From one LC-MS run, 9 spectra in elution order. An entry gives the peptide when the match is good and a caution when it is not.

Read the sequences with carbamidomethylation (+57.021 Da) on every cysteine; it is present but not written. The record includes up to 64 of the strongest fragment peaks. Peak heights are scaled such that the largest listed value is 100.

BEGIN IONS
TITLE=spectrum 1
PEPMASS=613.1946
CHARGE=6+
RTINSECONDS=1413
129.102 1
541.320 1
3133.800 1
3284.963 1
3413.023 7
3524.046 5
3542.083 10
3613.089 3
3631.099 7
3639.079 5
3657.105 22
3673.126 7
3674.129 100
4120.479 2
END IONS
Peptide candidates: unknown

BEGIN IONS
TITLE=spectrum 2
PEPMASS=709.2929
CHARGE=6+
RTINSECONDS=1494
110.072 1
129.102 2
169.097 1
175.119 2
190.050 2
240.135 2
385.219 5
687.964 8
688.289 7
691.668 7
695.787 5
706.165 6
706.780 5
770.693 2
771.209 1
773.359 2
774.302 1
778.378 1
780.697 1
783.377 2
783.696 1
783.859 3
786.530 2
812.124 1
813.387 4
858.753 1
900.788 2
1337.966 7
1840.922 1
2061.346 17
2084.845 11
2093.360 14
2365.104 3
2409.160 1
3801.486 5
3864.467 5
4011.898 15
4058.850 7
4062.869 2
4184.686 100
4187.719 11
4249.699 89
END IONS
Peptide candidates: no reliable match

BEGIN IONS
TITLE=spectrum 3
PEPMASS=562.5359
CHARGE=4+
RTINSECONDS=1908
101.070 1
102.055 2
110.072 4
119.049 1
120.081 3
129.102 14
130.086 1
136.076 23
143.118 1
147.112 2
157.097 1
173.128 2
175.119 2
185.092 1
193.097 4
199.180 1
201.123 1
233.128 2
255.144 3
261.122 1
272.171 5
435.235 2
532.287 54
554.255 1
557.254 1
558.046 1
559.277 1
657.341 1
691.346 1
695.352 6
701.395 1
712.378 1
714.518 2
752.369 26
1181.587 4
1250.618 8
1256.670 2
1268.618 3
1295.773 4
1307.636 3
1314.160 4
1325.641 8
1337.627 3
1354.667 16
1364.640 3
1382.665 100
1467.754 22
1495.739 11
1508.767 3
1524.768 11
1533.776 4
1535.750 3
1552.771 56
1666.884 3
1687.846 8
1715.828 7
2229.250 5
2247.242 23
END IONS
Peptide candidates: none found

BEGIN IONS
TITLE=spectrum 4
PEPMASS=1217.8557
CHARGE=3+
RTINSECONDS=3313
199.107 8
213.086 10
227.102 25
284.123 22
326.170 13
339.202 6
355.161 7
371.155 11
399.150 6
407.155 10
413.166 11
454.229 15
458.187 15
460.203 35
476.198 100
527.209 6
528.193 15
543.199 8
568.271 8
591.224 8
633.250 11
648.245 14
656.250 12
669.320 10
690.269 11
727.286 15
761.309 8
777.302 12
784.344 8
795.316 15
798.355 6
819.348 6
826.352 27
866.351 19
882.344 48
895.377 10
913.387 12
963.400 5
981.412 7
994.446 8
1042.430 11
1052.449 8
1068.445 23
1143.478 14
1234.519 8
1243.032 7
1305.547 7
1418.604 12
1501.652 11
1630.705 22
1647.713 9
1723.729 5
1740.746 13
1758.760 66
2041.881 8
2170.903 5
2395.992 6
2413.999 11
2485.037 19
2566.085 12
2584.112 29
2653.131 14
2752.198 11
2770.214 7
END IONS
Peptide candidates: unassigned

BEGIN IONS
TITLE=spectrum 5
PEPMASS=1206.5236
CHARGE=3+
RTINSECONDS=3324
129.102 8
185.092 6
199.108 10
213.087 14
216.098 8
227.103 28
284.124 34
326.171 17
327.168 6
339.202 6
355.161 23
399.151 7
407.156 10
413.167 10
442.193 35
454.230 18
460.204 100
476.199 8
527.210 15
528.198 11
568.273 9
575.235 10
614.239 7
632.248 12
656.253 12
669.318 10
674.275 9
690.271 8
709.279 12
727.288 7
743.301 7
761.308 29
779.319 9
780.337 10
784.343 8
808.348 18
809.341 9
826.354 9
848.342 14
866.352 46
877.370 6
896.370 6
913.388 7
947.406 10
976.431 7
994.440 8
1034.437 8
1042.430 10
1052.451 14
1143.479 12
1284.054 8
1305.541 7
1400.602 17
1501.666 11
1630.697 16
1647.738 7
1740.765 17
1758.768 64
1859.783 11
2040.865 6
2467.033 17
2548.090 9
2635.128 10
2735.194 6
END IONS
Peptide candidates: no confident match

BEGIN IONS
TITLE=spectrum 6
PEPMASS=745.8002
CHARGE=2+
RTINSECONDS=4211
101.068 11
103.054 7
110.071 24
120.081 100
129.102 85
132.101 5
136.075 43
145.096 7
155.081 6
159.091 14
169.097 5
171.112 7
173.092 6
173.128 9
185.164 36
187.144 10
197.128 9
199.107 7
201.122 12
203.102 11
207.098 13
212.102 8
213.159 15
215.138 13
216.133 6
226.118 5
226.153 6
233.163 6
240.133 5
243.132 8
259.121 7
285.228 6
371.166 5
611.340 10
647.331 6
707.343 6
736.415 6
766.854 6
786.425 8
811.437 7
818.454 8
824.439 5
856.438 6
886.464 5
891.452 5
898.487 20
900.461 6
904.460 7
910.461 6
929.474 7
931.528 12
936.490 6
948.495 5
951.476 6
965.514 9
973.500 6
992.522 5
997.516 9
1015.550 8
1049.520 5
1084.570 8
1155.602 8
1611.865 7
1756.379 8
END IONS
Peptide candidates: unassigned

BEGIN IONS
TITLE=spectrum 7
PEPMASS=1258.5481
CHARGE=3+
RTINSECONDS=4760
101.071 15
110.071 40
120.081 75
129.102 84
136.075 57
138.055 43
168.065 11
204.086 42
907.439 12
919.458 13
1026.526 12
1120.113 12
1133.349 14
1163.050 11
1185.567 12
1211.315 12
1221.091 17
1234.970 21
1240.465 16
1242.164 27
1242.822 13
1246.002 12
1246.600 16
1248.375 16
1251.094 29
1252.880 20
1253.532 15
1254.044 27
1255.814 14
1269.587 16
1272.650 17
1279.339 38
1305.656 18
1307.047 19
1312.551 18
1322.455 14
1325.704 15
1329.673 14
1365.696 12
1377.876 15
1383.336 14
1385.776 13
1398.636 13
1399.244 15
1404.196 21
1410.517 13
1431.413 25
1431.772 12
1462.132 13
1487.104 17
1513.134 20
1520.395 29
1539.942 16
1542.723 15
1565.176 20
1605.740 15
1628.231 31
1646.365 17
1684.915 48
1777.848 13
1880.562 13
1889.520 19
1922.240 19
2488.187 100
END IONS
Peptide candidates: none found

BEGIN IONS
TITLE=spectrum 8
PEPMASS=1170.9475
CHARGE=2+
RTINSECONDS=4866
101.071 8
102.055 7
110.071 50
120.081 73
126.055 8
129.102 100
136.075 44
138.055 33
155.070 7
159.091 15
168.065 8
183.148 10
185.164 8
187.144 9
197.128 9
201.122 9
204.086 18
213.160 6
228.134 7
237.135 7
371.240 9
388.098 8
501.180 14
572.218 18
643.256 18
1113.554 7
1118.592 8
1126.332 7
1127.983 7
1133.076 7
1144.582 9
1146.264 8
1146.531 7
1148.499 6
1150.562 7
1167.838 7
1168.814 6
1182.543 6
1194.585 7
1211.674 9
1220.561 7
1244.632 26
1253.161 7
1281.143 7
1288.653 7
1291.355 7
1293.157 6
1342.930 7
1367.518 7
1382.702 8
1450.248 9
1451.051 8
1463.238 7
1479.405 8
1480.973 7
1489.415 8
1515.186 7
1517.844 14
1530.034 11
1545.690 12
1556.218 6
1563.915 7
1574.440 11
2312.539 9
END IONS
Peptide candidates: unassigned

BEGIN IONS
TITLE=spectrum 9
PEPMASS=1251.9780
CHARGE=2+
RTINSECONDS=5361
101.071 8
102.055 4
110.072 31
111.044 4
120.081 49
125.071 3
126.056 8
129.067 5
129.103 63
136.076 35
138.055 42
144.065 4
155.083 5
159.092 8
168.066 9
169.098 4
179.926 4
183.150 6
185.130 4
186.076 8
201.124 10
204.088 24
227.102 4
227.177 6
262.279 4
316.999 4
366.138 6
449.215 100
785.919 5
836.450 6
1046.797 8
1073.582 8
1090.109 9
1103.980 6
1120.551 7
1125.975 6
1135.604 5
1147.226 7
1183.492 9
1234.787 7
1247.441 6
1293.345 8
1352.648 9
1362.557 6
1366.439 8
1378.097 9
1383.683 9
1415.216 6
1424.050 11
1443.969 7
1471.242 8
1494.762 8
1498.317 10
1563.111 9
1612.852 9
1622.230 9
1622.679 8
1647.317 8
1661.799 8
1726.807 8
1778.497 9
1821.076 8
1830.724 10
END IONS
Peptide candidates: unknown

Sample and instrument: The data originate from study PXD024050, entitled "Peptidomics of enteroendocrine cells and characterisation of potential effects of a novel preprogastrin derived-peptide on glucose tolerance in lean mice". Source species: Mus musculus. No protease was used to prepare these peptides. Measurements were performed with Q Exactive as the instrument.